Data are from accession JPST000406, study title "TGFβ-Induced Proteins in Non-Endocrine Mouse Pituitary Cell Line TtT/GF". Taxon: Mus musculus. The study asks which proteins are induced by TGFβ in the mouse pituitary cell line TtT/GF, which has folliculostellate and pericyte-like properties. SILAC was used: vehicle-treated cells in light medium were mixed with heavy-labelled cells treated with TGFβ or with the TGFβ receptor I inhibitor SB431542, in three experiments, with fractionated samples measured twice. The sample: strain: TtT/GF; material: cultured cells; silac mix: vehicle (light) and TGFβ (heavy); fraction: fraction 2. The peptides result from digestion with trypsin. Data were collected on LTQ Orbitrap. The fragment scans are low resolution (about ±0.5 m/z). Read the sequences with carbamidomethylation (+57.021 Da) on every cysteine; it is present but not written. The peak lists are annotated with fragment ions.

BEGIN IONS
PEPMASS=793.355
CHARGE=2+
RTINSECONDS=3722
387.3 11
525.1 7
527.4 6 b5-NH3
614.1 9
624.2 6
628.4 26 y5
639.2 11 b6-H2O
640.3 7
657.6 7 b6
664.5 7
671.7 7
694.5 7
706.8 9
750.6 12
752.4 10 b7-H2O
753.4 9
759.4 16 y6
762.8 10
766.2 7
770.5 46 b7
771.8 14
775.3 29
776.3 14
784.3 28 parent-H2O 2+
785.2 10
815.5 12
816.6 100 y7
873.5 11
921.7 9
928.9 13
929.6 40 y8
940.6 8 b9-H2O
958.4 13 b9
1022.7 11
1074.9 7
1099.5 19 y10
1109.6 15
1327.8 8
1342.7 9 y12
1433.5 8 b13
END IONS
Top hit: GWDQGLLGMCEGEK[Label:13C(6)] (0.99)
Mods: a heavy SILAC label on K14; Elemental formula: C60[13C]6H102N18O23S2; Intensity explained: 57%; Cleavages seen: 7 of 13; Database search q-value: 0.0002; Measured neutral mass: 1584.695 Da; Stretches of unproven order: G1-W2, D3-Q4, G5-L6, C10-E13